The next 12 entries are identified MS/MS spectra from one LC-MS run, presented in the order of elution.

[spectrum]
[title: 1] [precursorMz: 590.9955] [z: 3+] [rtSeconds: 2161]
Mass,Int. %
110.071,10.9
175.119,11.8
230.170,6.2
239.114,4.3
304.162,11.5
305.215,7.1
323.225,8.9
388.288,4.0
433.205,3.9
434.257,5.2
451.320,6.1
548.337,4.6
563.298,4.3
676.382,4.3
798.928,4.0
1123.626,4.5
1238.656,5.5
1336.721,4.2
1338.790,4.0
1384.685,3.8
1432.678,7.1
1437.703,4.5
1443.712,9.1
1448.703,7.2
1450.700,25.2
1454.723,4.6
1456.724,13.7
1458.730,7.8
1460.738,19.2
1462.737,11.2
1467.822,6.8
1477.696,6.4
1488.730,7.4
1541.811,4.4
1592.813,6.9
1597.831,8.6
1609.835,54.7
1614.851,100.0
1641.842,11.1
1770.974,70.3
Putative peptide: (+304.21)-EELTK(+304.21)EEER (prob. 90%)
Mods: a TMTpro tag on the N-terminus and a TMTpro tag on K5
Precursor mass error: -0.5 ppm
Neutral mass: 1769.965 Da
Explained peaks:
mz,ion
175.119,y1
304.162,y2
305.215,tag ion
433.205,y3
434.257,b1
563.298,b2
676.382,b3
798.928,b8^2
1338.790,b6
1467.822,b7
1770.974,parent

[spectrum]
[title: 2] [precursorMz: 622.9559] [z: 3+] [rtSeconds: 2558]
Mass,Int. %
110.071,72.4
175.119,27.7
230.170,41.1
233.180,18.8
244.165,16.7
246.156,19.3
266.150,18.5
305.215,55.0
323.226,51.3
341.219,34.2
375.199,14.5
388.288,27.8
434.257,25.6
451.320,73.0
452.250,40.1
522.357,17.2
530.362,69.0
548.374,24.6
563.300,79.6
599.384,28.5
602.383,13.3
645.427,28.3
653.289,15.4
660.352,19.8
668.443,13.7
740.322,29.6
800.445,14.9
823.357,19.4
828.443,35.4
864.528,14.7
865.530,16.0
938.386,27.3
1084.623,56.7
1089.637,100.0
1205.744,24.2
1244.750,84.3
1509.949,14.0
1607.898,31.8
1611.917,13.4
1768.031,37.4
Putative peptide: (+304.21)-M(+15.99)LTAQDM(+15.99)SYDEAR (prob. 90%)
Mods: a TMTpro tag on the N-terminus, oxidation on M1 and oxidation on M7
Precursor mass error: -0.1 ppm
Neutral mass: 1865.846 Da
Explained peaks:
mz,ion
175.119,y1
246.156,y2
305.215,tag ion
375.199,y3
452.250,b1
602.383,b3-CH4SO
653.289,y5
740.322,y6
823.357,y7-CH4SO
938.386,y8-CH4SO

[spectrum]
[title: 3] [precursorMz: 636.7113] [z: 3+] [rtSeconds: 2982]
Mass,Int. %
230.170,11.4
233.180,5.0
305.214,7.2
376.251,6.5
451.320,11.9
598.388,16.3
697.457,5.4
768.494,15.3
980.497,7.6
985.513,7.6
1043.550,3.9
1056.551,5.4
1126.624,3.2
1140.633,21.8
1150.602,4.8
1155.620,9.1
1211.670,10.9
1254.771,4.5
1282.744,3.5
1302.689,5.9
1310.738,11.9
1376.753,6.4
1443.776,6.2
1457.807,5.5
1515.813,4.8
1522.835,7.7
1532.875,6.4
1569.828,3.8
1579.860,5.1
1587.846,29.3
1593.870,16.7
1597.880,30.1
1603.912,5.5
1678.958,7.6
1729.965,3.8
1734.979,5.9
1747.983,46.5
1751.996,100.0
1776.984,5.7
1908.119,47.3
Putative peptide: (+304.21)-C(+57.02)QK(+304.21)GEVFK(+304.21) (prob. 90%)
Mods: a TMTpro tag on the N-terminus, carbamidomethylation on C1, a TMTpro tag on K3 and a TMTpro tag on K8
Precursor mass error: +0.0 ppm
Neutral mass: 1907.112 Da
Explained peaks:
mz,ion
305.214,tag ion
451.320,y1
598.388,y2
697.457,y3
1211.670,b5
1282.744,a6
1310.738,b6
1457.807,b7
1908.119,parent

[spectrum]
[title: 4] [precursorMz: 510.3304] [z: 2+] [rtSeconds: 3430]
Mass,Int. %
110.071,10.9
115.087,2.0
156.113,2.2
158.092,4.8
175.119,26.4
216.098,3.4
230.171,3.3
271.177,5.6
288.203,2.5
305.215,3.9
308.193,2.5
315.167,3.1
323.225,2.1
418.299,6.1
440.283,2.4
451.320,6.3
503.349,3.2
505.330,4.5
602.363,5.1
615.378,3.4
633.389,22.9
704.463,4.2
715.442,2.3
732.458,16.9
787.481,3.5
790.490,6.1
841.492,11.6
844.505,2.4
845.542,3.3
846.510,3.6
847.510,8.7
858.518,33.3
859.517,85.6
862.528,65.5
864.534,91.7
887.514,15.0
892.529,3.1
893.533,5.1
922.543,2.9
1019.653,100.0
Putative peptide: (+304.21)-LSGAVLR (prob. 85%) or (+304.21)-LSGAVIR (prob. 15%)
Leucine and isoleucine cannot be told apart here.
Mods: a TMTpro tag on the N-terminus
Precursor mass error: +0.3 ppm
Neutral mass: 1018.646 Da
Explained peaks under the best match:
mz,ion
158.092,y1-NH3
175.119,y1
271.177,y2-NH3
288.203,y2
305.215,tag ion
418.299,b1
505.330,b2
602.363,y6
615.378,b4-H2O
633.389,b4
704.463,a5
732.458,b5
845.542,b6
1019.653,parent

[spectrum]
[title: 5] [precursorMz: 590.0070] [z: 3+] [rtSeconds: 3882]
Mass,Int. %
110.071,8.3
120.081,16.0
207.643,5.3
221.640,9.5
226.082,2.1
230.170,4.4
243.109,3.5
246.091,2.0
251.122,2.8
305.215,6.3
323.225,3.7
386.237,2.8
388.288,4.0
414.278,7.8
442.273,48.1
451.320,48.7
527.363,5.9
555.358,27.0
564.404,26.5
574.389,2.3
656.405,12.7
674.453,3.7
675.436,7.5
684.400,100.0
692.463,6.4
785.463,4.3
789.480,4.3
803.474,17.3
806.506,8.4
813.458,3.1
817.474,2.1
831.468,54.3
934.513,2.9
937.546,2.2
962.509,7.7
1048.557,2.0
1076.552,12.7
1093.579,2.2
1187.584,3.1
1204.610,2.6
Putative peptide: (+304.21)-HLEFMNQLK(+304.21) (prob. 99%)
Mods: a TMTpro tag on the N-terminus and a TMTpro tag on K9
Precursor mass error: -0.4 ppm
Neutral mass: 1766.999 Da
Explained peaks:
mz,ion
110.071,imm(H)
120.081,imm(F)
221.640,b1^2
243.109,int. NQ
246.091,int. MN
305.215,tag ion
414.278,a1
442.273,b1
451.320,y1
527.363,a2
555.358,b2
564.404,y2
656.405,a3
674.453,y3-H2O
675.436,y3-NH3
684.400,b3
692.463,y3
789.480,y4-NH3
803.474,a4
806.506,y4
813.458,b4-H2O
831.468,b4
934.513,a5
937.546,y5
962.509,b5
1048.557,a6
1076.552,b6
1187.584,b7-NH3
1204.610,b7

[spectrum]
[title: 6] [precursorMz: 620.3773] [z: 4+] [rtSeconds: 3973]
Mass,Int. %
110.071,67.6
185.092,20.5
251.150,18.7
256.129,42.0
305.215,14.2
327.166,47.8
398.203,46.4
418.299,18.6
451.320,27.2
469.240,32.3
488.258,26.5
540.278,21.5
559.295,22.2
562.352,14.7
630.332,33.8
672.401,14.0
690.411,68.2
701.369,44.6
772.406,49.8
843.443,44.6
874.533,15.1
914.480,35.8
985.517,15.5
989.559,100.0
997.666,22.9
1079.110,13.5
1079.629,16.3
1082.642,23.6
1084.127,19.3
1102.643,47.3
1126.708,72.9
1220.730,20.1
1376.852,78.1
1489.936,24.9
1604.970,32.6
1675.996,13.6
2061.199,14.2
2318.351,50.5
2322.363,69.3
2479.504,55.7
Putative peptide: (+304.21)-LGSQLADLHLENK(+304.21)K(+304.21) (prob. 99%)
Mods: a TMTpro tag on the N-terminus, a TMTpro tag on K13 and a TMTpro tag on K14
Precursor mass error: +0.5 ppm
Neutral mass: 2477.480 Da
Explained peaks:
mz,ion
110.071,imm(H)
251.150,int. LH
305.215,tag ion
418.299,b1
451.320,y1
562.352,b3
672.401,b4-H2O
690.411,b4
874.533,b6
989.559,b7
997.666,y3
1102.643,b8
1126.708,y4
1376.852,y6
1489.936,y7
1604.970,y8
1675.996,y9
2061.199,y13

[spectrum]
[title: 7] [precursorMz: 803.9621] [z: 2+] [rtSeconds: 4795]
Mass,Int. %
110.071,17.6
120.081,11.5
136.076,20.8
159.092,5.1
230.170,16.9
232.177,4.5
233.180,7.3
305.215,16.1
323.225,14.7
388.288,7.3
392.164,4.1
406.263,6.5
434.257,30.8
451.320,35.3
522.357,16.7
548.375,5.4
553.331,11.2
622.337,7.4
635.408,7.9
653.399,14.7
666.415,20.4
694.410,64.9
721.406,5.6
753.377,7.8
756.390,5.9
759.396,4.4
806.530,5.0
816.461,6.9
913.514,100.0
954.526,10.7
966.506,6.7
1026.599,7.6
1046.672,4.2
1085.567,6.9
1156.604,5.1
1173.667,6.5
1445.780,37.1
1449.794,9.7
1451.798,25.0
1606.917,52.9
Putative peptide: (+304.21)-EFIPYMAK(+304.21) (prob. 99%)
Mods: a TMTpro tag on the N-terminus and a TMTpro tag on K8
Precursor mass error: +0.7 ppm
Neutral mass: 1605.910 Da
Explained peaks:
mz,ion
120.081,imm(F)
136.076,imm(Y)
305.215,tag ion
392.164,int. PYM
406.263,a1
434.257,b1
451.320,y1
522.357,y2
553.331,a2
653.399,y3
666.415,a3
694.410,b3
816.461,y4
913.514,y5
954.526,b5
1026.599,y6
1085.567,b6
1156.604,b7
1173.667,y7
1606.917,parent

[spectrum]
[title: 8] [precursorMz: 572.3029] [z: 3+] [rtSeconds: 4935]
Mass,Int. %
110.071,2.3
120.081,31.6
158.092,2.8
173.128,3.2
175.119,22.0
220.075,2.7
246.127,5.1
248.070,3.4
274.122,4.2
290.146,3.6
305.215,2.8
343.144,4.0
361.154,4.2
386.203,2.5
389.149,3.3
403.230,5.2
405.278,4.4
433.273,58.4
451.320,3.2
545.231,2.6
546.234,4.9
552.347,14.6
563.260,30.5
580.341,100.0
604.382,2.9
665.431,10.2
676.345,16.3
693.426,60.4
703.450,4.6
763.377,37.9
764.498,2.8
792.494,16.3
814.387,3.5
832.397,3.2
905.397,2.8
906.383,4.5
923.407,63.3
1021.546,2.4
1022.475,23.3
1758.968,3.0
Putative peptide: (+304.21)-QFLVC(+57.02)SIC(+57.02)LDR (prob. 99%)
Mods: a TMTpro tag on the N-terminus, carbamidomethylation on C5 and carbamidomethylation on C8
Precursor mass error: +0.1 ppm
Neutral mass: 1713.887 Da
Explained peaks:
mz,ion
120.081,imm(F)
158.092,y1-NH3
175.119,y1
220.075,int. C(+57.02)S-CO
246.127,int. IC(+57.02)-CO
248.070,int. C(+57.02)S
274.122,int. IC(+57.02)
290.146,y2
305.215,tag ion
343.144,int. C(+57.02)SI-H2O
361.154,int. C(+57.02)SI
386.203,y3-NH3
389.149,int. C(+57.02)LD
403.230,y3
405.278,a1
433.273,b1
546.234,y4-NH3
552.347,a2
563.260,y4
580.341,b2
665.431,a3
676.345,y5
693.426,b3
763.377,y6
764.498,a4
792.494,b4
905.397,y7-H2O
906.383,y7-NH3
923.407,y7
1021.546,b6-H2O
1022.475,y8

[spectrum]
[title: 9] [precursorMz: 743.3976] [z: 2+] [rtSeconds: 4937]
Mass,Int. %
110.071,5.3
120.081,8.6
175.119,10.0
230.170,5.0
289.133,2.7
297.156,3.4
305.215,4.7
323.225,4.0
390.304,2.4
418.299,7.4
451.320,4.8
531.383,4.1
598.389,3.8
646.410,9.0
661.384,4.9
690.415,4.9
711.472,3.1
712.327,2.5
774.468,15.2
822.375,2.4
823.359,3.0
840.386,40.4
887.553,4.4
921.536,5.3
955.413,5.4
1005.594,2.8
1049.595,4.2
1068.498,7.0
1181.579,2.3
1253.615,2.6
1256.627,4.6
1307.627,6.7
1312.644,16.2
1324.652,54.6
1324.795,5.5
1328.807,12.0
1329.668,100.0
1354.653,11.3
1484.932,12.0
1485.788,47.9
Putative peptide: (+304.21)-LIDQFQMMR (prob. 99%)
Mods: a TMTpro tag on the N-terminus
Precursor mass error: +0.1 ppm
Neutral mass: 1484.781 Da
Explained peaks:
mz,ion
120.081,imm(F)
175.119,y1
289.133,y2-NH3
305.215,tag ion
390.304,a1
418.299,b1
531.383,b2
646.410,b3
712.327,y5
774.468,b4
823.359,y6-NH3
840.386,y6
921.536,b5
955.413,y7
1049.595,b6
1068.498,y8
1485.788,parent

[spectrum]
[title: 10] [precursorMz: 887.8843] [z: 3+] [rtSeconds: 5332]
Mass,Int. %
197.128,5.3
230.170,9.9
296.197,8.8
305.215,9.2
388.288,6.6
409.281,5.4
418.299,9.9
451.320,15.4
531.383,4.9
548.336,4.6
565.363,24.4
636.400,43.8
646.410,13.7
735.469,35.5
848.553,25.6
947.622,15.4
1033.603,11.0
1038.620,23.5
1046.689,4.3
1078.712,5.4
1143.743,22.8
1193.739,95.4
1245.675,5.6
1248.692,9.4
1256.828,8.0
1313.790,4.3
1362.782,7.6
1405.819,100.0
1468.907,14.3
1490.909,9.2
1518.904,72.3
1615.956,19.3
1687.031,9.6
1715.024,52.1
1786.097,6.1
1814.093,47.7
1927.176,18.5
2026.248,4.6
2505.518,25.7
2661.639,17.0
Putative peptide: (+304.21)-LLDK(+304.21)DPDLPVVIVANK(+304.21) (prob. 99%)
Mods: a TMTpro tag on the N-terminus, a TMTpro tag on K4 and a TMTpro tag on K16
Precursor mass error: +0.5 ppm
Neutral mass: 2660.631 Da
Explained peaks:
mz,ion
197.128,int. PV
296.197,int. PVV
305.215,tag ion
409.281,int. LPVV
418.299,b1
451.320,y1
531.383,b2
548.336,y2-NH3
565.363,y2
636.400,y3
646.410,b3
735.469,y4
848.553,y5
947.622,y6
1046.689,y7
1078.712,b4
1143.743,y8
1193.739,b5
1256.828,y9
1405.819,b7
1468.907,y11
1490.909,a8
1518.904,b8
1615.956,b9
1687.031,a10
1715.024,b10
1786.097,a11
1814.093,b11
1927.176,b12
2026.248,b13
2661.639,parent

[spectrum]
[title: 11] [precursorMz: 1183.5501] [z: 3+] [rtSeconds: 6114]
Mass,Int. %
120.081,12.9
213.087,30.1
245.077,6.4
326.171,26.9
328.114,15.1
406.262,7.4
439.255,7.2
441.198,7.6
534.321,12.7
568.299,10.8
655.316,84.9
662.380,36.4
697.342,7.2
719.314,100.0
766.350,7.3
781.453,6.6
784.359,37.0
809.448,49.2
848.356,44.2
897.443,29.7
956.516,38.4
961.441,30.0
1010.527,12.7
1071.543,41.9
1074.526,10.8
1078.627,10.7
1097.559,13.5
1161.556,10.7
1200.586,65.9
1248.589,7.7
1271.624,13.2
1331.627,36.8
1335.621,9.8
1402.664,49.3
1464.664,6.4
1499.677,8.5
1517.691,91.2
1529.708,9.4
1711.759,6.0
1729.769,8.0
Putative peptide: (+304.21)-TQQFFDEMADPDLLEESSSLLEPNEM(+15.99)GR (prob. 99%)
Mods: a TMTpro tag on the N-terminus and oxidation on M26
Precursor mass error: -0.3 ppm
Neutral mass: 3547.628 Da
Explained peaks:
mz,ion
120.081,imm(F)
213.087,int. DP
245.077,int. DE
326.171,int. PDL
328.114,int. DPD
406.262,b1
439.255,int. PDLL
441.198,int. DPDL
534.321,b2
568.299,int. PDLLE
655.316,y6-CH4SO
662.380,b3
697.342,int. PDLLEE
719.314,y6
781.453,a4
784.359,y7-CH4SO
809.448,b4
848.356,y7
897.443,y8-CH4SO
956.516,b5
961.441,y8
1010.527,y9-CH4SO
1071.543,b6
1074.526,y9
1097.559,y10-CH4SO
1161.556,y10
1200.586,b7
1248.589,y11
1271.624,y12-CH4SO
1331.627,b8
1335.621,y12
1402.664,b9
1464.664,y13
1499.677,b10-H2O
1517.691,b10
1529.708,y14-CH4SO
1711.759,b12-H2O
1729.769,b12

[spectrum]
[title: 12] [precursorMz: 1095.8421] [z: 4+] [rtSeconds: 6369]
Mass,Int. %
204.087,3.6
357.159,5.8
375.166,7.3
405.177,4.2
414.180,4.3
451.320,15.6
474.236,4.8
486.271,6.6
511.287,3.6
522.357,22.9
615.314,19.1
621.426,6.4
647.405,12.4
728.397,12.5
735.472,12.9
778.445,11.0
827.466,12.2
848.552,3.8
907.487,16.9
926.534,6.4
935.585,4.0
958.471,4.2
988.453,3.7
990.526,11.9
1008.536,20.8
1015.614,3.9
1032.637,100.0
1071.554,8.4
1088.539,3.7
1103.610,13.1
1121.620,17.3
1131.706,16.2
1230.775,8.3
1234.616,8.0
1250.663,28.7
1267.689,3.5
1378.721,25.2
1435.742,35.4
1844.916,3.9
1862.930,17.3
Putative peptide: (+304.21)-QTIMETLEQGPMQASPNYVPIFQEIVVPSLNVAK(+304.21) (prob. 98%)
Mods: a TMTpro tag on the N-terminus and a TMTpro tag on K34
Precursor mass error: -0.3 ppm
Neutral mass: 4379.339 Da
Explained peaks:
mz,ion
357.159,int. PMQ
375.166,int. PNY
405.177,int. FQE
414.180,int. QGPM
451.320,y1
474.236,int. PNYV
486.271,int. PIFQ
511.287,int. PSLNV
522.357,y2
615.314,int. PIFQE
621.426,y3
647.405,b3
728.397,int. PIFQEI
735.472,y4
778.445,b4
848.552,y5
907.487,b5
935.585,y6
990.526,b6-H2O
1008.536,b6
1015.614,y7-NH3
1032.637,y7
1103.610,b7-H2O
1121.620,b7
1131.706,y8
1230.775,y9
1250.663,b8
1378.721,b9
1435.742,b10
1844.916,b14-H2O
1862.930,b14

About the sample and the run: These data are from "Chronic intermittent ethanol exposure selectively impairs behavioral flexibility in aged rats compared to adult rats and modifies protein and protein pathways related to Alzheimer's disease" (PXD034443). Sample source (organism): Rattus norvegicus. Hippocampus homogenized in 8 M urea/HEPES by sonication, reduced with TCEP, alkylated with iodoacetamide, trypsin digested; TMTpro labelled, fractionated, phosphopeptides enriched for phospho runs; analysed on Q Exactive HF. Experimental condition: material: hippocampus; time: young adult (8 weeks old at start); tmt mix: ethanol gavage and water gavage rats; fraction: 12. Protease used: trypsin. Instrument used: Q Exactive HF.